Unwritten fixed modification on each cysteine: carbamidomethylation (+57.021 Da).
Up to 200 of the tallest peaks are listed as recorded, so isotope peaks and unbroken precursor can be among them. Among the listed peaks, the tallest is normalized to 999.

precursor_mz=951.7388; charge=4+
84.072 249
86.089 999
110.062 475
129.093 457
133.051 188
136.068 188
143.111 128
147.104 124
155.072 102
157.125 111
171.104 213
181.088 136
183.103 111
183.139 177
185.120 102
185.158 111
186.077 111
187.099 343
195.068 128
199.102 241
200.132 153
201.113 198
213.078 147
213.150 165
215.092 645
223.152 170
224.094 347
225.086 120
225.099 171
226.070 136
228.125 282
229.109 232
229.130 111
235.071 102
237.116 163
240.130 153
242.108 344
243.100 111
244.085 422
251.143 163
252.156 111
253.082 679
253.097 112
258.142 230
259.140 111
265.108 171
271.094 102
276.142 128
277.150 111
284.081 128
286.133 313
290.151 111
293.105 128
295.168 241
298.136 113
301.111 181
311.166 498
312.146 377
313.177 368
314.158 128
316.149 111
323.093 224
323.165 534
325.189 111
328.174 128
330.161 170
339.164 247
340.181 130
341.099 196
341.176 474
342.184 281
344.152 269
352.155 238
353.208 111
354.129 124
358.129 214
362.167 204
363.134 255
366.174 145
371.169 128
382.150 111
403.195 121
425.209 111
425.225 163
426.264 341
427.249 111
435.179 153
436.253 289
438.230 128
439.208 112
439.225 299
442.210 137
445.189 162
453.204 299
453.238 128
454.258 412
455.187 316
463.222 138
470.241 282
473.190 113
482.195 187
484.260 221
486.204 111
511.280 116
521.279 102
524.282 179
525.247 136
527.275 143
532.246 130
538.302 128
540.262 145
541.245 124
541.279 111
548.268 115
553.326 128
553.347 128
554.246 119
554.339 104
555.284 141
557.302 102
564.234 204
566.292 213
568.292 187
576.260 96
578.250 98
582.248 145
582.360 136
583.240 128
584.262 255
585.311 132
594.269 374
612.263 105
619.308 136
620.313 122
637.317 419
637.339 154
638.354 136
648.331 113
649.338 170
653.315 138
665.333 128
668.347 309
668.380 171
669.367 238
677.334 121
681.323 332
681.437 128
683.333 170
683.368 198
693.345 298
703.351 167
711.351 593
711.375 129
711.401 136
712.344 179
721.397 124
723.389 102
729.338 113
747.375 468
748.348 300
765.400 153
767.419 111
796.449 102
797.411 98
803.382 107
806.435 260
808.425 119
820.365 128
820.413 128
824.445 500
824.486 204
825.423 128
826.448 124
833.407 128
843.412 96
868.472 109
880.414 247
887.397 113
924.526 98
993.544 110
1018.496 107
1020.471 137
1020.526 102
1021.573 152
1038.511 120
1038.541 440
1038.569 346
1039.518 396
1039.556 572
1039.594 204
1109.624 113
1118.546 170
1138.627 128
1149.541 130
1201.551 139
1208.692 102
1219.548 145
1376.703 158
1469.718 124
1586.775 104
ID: (-17.03)-QMKPGSVIVDVAIDQGGIVETVDHITTHDQPTYEK
Confidence: 0.90
Modifications: cyclisation to pyroglutamate on the N-terminus | Chemical formula: C166H263N43O57S | Error: +14.1 ppm | Share of listed intensity explained: 15% | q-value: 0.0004 | Species: Bacillus subtilis | Residues the ladder does not order: Q1-G5, S6-V7, V9-D10, V11-Q15, G16-D23, H24-I25, T26-H28, Y33-K35
Assignments:
| m/z | ion |
|---|---|
| 258.142 | y(2)-H2O |
| 298.136 | b(6)-NH3 2+ |
| 439.225 | y(3) |
| 525.247 | b(5) |
| 540.262 | y(4) |
| 594.269 | b(6)-H2O |
| 619.308 | y(5)-H2O |
| 637.317 | y(5) |
| 693.345 | b(7)-H2O |
| 711.351 | b(7) |
| 747.375 | y(20) 3+ |
| 748.348 | y(6)-NH3 |
| 765.400 | y(6) |
| 796.449 | a(8) |
| 806.435 | b(8)-H2O |
| 824.445 | b(8) |
| 833.407 | y(14)-H2O 2+ |
| 880.414 | y(7) |
| 1020.526 | b(10)-H2O |
| 1038.541 | b(10) |
| 1201.551 | y(10)-H2O |
| 1219.548 | y(10) |
| 1469.718 | y(12) |

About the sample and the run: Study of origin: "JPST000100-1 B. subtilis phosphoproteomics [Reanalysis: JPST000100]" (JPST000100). Sample: Bacillus subtilis. Sample details: extract: phosphopeptide enrichment. The enzyme used for digestion was trypsin. MS used: TripleTOF 5600.